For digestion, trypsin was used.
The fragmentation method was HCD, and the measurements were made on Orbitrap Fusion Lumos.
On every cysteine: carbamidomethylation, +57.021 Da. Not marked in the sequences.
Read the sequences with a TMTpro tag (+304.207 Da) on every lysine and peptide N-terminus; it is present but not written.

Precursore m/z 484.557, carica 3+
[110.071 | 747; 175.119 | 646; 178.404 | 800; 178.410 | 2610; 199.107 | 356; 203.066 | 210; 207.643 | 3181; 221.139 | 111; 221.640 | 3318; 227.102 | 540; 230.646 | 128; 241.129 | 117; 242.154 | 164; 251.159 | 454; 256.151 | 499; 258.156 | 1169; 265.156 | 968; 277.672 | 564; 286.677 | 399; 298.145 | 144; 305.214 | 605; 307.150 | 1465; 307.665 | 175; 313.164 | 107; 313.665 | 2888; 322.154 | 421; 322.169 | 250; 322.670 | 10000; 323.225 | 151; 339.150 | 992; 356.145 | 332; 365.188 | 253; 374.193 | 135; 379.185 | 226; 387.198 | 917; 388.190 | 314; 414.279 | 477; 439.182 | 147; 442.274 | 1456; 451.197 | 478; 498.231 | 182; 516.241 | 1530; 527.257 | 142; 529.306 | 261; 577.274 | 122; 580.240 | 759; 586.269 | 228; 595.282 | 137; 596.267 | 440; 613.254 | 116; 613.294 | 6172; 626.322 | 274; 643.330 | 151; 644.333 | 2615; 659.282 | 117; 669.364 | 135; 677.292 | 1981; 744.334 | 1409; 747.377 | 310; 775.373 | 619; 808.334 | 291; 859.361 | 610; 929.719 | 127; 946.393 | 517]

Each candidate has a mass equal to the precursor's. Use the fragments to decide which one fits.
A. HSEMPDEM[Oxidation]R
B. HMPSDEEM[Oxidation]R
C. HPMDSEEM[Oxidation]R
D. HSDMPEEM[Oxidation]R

Option D: HSDMPEEM[Oxidation]R.

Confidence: very high
Fragment annotation:
b3 2+ 322.670
y5-CH4SO 613.294
b1 2+ 221.640
b3-H2O 2+ 313.665
b3 644.333
y5 677.292
y4-CH4SO 516.241
y5-CH4SO 2+ 307.150
b1 442.274
y6-CH4SO 744.334
y2-CH4SO 258.156
y5 2+ 339.150
b2 2+ 265.156
y3-CH4SO 387.198
y4 580.240
imm H 110.071
y1 175.119
b4 775.373
y7-CH4SO 859.361
cleaved tag 305.214
PE internal 227.102
y8-CH4SO 946.393
b2-H2O 2+ 256.151
y3 451.197
a1 414.279
y2 322.154
PE-CO internal 199.107
PEE internal 356.145
b4 2+ 388.190
a4 747.377
y6 808.334
b3-H2O 626.322
b2 529.306
b4-H2O 2+ 379.185
SD internal 203.066
y5-H2O 659.282